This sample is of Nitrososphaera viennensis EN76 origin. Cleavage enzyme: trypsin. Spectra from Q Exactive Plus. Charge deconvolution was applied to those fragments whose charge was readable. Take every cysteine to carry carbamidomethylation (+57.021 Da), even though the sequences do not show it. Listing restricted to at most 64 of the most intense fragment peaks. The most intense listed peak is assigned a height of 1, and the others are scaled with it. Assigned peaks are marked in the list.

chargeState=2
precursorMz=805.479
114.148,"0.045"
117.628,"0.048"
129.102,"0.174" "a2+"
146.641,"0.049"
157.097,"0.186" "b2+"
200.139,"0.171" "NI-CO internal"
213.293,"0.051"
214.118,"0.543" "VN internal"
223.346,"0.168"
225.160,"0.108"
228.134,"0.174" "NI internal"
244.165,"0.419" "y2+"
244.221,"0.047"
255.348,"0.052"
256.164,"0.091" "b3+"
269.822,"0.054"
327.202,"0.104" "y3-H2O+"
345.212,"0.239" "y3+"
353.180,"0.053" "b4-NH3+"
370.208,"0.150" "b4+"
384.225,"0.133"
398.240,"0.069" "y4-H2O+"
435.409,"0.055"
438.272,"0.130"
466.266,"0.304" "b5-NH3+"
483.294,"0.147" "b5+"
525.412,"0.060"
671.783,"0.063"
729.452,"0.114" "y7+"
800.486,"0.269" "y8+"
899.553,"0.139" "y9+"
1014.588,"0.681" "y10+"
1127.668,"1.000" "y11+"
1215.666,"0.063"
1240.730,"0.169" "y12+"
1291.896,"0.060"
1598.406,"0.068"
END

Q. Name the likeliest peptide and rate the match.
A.
#1 GVVNILDVASILATPK: 99%

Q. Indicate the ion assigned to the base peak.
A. Peak m/z 1127.668 -> y11+: the last 11 residues (LDVASILATPK), charge 1+.

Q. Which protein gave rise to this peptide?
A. Putative inosine-5'-monophosphate dehydrogenase (NVIE_023640, A0A060HJ75), residues 140 to 155.

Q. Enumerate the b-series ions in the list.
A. b2, b3, b4 and b5.

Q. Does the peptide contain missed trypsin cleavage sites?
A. None were missed.